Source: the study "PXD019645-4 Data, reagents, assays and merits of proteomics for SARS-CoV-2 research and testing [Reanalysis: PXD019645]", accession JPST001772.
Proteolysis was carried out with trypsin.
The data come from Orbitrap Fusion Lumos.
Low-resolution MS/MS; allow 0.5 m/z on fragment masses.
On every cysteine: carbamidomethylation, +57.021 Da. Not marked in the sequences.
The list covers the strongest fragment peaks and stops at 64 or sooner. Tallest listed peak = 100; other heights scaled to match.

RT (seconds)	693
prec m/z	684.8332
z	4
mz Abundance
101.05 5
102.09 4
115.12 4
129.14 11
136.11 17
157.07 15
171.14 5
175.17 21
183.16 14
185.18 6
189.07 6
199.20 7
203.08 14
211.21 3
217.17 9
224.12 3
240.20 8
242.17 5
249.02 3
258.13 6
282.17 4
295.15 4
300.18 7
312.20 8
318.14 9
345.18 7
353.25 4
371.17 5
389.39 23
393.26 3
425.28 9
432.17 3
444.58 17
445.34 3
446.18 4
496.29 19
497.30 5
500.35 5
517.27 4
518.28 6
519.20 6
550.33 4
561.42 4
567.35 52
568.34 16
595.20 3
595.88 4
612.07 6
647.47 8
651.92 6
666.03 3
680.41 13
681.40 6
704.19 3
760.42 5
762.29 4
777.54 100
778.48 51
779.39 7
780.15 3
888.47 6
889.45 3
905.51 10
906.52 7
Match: SDDNSYDEKYLIATSEQPIAALHR (confidence 99%)
Elemental formula: C118H182N32O43
Precursor mass error: -0.1 ppm
Intensity explained: 66%
Stretches of unproven order: S1-D2, Y6-I12, A13-E16
Ions assigned:
* 175.17 = y1
* 312.20 = y2
* 425.28 = y3
* 496.29 = y4
* 567.35 = y5
* 680.41 = y6
* 777.54 = y7
* 389.39 = y7²⁺
* 905.51 = y8
* 647.47 = y12²⁺
* 203.08 = b2
* 318.14 = b3
* 432.17 = b4
* 519.20 = b5
* 295.15 = y2-NH3
* 550.33 = y5-NH3
* 300.18 = b3-H2O
* 157.07 = y1-H2O or y2²⁺
* 136.11 = Y immonium
* 497.30 = y4 isotope
* 568.34 = y5 isotope
* 681.40 = y6 isotope
* 778.48 = y7 isotope
* 906.52 = y8 isotope